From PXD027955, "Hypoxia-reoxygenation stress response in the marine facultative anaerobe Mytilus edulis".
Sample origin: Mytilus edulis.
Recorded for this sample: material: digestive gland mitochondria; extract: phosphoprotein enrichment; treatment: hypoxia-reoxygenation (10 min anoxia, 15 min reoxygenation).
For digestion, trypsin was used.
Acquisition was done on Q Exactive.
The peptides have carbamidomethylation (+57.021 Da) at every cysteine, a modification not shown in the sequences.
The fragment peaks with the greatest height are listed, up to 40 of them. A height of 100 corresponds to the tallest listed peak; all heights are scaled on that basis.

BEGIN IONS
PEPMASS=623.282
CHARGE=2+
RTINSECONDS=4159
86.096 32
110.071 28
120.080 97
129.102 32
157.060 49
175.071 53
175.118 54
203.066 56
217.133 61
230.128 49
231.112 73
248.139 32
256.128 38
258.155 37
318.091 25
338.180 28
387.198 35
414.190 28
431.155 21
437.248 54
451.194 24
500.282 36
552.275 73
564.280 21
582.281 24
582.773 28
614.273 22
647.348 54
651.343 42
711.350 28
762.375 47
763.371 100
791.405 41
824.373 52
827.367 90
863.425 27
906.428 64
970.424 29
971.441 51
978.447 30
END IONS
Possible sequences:
- SSPFPSSFM[Oxidation]SR: good, 90%
PTMs: oxidation on M9
Elemental formula: C54H80N14O18S
Order not fixed by the main ion series: P3-F4, P5-S10
Identified fragments: {"imm F": 120.080, "b2-H2O": 157.060, "b2": 175.071, "y1": 175.118, "y7 2+": 414.190, "precursor-H2O 2+": 614.273, "y7-CH4SO": 763.371, "y7": 827.367}